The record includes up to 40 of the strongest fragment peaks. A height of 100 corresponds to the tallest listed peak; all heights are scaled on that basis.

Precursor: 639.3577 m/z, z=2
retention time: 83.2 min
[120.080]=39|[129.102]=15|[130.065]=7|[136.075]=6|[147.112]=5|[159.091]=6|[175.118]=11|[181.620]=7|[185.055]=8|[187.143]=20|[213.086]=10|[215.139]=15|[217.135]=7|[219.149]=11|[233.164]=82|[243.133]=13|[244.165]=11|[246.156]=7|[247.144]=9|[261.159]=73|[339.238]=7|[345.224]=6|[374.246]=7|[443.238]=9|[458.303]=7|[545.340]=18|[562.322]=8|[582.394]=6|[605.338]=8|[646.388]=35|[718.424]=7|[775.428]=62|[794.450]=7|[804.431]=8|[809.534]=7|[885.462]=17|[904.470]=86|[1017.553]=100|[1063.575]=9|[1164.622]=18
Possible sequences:
#1 IFLEETSLVAR | 99%
Mods: none; Calculated monoisotopic mass: 1276.7027 Da; Precursor error: -1.5 ppm; Neutral mass: 1276.701 Da; Order taken from the database: none
Annotation: 175.118 (y1); 246.156 (y2); 345.224 (y3); 458.303 (y4); 545.340 (y5); 646.388 (y6); 775.428 (y7); 904.470 (y8); 1017.553 (y9); 1164.622 (y10); 261.159 (b2); 374.246 (b3); 233.164 (a2); 215.139 (internal LE-CO); 243.133 (internal LE); 120.080 (immonium F)

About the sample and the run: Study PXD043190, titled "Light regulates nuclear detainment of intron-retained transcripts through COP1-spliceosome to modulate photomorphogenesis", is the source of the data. The analysed material came from Arabidopsis thaliana. Digestion: trypsin. Fragmentation: HCD; instrument: Orbitrap Fusion.